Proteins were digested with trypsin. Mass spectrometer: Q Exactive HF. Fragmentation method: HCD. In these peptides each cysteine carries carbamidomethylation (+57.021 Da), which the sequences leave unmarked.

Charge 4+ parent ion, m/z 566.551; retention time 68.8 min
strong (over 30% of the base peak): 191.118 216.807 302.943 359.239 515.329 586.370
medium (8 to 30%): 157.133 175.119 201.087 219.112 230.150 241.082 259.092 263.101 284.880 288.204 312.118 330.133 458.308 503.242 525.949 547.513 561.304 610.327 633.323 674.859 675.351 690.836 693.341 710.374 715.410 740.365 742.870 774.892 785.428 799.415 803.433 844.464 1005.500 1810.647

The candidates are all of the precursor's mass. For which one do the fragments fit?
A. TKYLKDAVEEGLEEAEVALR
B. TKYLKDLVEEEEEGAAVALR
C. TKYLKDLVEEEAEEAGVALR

It is C, TKYLKDLVEEEAEEAGVALR.

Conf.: 99%
Labelled peaks:
y1	175.119
internal EA	201.087
b2	230.150
internal EE-18	241.082
internal EE	259.092
y2	288.204
y3	359.239
y4	458.308
y5	515.329
y6	586.370
b10(2+)	610.327
b11(2+)	674.859
b12(2+)	710.374
y7	715.410
b13(2+)	774.892
y8	844.464